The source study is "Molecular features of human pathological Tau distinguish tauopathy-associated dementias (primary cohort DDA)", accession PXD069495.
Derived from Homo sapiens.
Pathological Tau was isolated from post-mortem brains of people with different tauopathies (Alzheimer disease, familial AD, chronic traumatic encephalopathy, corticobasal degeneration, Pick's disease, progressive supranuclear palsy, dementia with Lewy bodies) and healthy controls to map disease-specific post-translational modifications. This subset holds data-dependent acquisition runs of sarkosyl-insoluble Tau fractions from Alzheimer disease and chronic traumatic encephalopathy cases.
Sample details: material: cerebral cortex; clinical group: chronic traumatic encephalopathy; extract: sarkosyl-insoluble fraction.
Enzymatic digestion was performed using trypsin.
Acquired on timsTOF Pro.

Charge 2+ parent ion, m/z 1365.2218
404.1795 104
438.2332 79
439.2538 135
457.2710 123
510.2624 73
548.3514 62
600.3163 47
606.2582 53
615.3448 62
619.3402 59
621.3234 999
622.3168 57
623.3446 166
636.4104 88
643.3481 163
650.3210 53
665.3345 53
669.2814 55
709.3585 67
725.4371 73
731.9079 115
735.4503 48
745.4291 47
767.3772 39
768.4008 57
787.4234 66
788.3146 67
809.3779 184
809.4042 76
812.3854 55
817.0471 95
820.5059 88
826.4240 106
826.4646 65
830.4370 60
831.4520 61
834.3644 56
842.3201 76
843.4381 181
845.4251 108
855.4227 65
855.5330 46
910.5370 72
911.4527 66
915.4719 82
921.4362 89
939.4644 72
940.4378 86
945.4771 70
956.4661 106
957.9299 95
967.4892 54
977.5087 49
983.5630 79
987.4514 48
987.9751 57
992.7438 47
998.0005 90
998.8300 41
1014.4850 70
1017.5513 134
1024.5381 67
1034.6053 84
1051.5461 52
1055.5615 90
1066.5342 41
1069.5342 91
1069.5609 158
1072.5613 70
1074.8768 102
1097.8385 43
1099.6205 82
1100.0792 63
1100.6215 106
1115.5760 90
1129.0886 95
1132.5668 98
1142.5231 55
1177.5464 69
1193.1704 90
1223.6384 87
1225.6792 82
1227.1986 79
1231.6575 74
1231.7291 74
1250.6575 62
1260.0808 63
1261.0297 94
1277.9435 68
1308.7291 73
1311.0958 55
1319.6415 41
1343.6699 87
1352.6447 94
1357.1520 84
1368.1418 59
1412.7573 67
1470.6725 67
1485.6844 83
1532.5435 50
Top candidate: LLTEWPDTIPLSLALGTVGMPGLTAY, probability 90%
Modified residues: none
Calculated monoisotopic mass: 2728.4397 Da
Mass error: -3.9 ppm
Protein match: Prostaglandin reductase 1 (PTGR1, Q14914)
Order taken from the database: L1-E4, P6-D7, P10-L13, A14-L15, G16-V18, G19-M20, P21-Y26
Annotation:
- 439.2538: b4-H2O
- 457.2710: b4
- 621.3234: y6
- 643.3481: b5
- 809.3779: y8
- 855.4227: b7
- 956.4661: b8
- 1051.5461: b9-H2O
- 1066.5342: y11
- 1069.5609: b9
- 1250.6575: y13